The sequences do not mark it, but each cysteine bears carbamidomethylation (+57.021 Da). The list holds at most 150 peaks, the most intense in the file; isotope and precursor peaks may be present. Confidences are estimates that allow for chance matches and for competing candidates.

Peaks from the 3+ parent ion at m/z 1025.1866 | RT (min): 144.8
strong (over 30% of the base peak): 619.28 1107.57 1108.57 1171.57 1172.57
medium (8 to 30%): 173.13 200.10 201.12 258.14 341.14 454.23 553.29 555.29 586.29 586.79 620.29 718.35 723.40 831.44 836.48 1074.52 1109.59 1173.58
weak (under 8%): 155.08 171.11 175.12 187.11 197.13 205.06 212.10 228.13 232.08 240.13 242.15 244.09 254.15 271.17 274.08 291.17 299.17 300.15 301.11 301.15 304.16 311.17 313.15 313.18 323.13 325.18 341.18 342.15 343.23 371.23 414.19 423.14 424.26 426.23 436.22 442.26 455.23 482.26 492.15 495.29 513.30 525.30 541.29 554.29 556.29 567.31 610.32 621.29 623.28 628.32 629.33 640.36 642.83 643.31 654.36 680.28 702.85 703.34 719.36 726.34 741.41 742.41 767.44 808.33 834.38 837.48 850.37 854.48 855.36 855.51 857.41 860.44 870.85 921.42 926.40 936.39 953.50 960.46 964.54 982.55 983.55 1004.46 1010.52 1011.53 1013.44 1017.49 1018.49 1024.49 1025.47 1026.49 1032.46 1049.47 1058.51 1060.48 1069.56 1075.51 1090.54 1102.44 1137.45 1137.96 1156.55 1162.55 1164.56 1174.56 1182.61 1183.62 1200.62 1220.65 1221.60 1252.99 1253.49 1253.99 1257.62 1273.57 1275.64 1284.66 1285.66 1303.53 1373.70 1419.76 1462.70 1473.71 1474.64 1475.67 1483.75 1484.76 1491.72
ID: TVGLAADLLQSMGM[Oxidation]SVAQLPGGEIVPAM[Oxidation]ER
Reliability: leaning
Lower-ranked matches: TVGLAADLLQSM[Oxidation]GMSVAQLPGGEIVPAM[Oxidation]ER, doubtful
Localization is not certain.
Precursor neutral mass: 3072.538 Da
Interpreted peaks (first sequence): 155.08 (internal PG); 171.11 (internal GL); 173.13 (a2); 175.12 (y1); 187.11 (internal SV); 197.13 (internal VP); 200.10 (internal AQ); 201.12 (b2); 205.06 (internal GM[Oxidation]); 212.10 (internal PGG); 240.13 (b3-H2O); 242.15 (internal LQ); 244.09 (internal GGE); 258.14 (b3); 299.17 (internal VAQ); 300.15 (internal ADL); 304.16 (y2); 313.18 (internal AQL); 325.18 (internal LPGG); 341.14 (internal PGGE); 342.15 (internal PGGE 13C); 343.23 (a4); 371.23 (b4); 423.14 (internal SMGM[Oxidation]); 424.26 (b5-H2O); 442.26 (b5); 454.23 (internal PGGEI); 455.23 (internal PGGEI 13C); 495.29 (b6-H2O); 513.30 (b6); 553.29 (internal PGGEIV); 554.29 (y11-CH4SO²⁺); 555.29 (y5-CH4SO); 556.29 (y5-CH4SO 13C); 586.29 (y11²⁺); 586.79 (y11²⁺ 13C); 610.32 (b7-H2O); 619.28 (y5); 620.29 (y5 13C); 628.32 (b7); 629.33 (b7 13C); 642.83 (y12²⁺); 654.36 (y6-CH4SO); 718.35 (y6); 723.40 (b8-H2O); 741.41 (b8); 742.41 (b8 13C); 767.44 (y7-CH4SO); 831.44 (y7); 836.48 (b9-H2O); 837.48 (b9-H2O 13C); 854.48 (b9); 953.50 (y9-CH4SO); 964.54 (b10-H2O); 982.55 (b10); 983.55 (b10 13C); 1010.52 (y10-CH4SO); 1011.53 (y10-CH4SO 13C); 1017.49 (y9); 1018.49 (y9 13C); 1074.52 (y10); 1075.51 (y10 13C); 1107.57 (y11-CH4SO); 1108.57 (y11-CH4SO 13C); 1109.59 (y11-CH4SO 13C2); 1171.57 (y11); 1172.57 (y11 13C); 1173.58 (y11 13C2); 1182.61 (b12-H2O); 1200.62 (b12); 1284.66 (y12); 1285.66 (y12 13C); 1473.71 (b15-H2O); 1483.75 (y14); 1491.72 (b15)

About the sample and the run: Proteins were proteolysed with trypsin. MS instrument: Q Exactive.